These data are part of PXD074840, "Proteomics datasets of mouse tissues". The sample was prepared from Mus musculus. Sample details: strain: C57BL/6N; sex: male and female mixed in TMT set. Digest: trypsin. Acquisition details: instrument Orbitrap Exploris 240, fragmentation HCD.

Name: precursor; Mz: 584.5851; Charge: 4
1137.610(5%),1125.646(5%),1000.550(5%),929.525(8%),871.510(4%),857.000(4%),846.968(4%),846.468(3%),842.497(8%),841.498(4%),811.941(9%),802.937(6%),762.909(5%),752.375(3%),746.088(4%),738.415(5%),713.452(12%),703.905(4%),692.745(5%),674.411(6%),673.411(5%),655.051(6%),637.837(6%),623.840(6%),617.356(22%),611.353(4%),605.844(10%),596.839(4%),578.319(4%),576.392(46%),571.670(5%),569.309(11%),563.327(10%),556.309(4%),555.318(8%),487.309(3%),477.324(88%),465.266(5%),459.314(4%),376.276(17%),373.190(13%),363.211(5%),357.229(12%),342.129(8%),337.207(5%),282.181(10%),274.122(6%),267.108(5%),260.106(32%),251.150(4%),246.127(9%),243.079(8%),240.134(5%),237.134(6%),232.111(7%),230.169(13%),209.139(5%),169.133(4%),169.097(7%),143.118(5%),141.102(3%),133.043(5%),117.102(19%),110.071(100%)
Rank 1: VC[+57.0215]LLHEK[+229.1629]TPVSEHVTK[+229.1629] (confidence 0.99)
Calculated mass: 2334.3135 Da
Share of listed intensity explained: 77%
Species: Mus musculus
Precursor neutral mass: 2334.311 Da
Order not fixed by the main ion series: P9-V10
Peak identities: 110.07 is imm H; 133.04 is imm C(cam); 209.14 is internal-HV-CO; 230.17 is intact tag; 232.11 is a2; 237.13 is internal-HV; 246.13 is internal-C[+57.0215]L-CO; 251.15 is internal-LH; 260.11 is b2; 267.11 is internal-HE; 274.12 is internal-C[+57.0215]L; 357.23 is y4^2; 373.19 is b3; 376.28 is y1; 459.31 is y2-H2O; 465.27 is y6^2; 477.32 is y2; 487.31 is internal-EK[+229.1629]; 555.32 is b7^2; 563.33 is y8^2; 571.67 is y11^3; 576.39 is y3; 596.84 is b8-H2O^2; 605.84 is b8^2; 617.36 is y12^3; 655.05 is y13^3; 692.75 is y14^3; 703.91 is b10^2; 713.45 is y4; 738.42 is b11-H2O^2; 746.09 is y15^3; 752.38 is b6; 802.94 is b12-H2O^2; 811.94 is b12^2; 842.50 is y5; 857.00 is y11^2; 929.53 is y6; 1125.65 is y8